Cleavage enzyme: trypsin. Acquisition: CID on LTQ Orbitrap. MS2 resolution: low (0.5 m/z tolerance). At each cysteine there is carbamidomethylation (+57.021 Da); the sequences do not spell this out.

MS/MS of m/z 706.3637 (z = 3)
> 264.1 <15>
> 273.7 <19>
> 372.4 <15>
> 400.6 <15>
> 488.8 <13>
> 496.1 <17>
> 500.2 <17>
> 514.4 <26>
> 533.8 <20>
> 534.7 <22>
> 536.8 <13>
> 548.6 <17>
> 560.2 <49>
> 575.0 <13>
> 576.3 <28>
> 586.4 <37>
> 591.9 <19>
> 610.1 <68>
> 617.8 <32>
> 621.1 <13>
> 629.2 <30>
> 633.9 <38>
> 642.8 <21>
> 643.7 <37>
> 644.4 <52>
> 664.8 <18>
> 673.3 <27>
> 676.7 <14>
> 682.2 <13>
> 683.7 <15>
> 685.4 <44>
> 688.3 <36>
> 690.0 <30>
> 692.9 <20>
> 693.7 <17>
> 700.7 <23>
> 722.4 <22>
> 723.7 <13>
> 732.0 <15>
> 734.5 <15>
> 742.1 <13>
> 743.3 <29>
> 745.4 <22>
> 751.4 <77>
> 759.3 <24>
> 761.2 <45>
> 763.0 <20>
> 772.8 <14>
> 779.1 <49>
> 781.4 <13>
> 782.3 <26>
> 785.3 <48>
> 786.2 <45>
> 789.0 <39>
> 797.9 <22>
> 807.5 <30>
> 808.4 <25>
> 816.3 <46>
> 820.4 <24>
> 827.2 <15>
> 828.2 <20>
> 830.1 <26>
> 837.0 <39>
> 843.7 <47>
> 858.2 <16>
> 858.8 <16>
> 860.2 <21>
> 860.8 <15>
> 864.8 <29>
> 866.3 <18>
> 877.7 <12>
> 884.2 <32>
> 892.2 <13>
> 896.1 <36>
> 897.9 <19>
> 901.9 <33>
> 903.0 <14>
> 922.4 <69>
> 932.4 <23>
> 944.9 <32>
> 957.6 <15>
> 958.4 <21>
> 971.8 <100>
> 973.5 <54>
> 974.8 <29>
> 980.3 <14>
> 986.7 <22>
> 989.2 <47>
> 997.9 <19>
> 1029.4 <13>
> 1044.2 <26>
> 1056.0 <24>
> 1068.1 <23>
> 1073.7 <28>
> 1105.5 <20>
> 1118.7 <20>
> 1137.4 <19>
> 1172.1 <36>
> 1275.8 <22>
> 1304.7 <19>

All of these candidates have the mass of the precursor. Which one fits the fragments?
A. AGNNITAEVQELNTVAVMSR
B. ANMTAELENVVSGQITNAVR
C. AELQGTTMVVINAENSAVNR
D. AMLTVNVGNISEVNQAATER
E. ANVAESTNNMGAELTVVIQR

B (ANMTAELENVVSGQITNAVR). How many b and y ions does each candidate match? 5 for A, 13 for B, 6 for C, 5 for D and 5 for E.

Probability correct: 99%
Peak annotations:
y5: 560.2
y6: 673.3
b16^2: 830.1
b18^2: 922.4
b19^2: 971.8
p-H2O^3: 700.7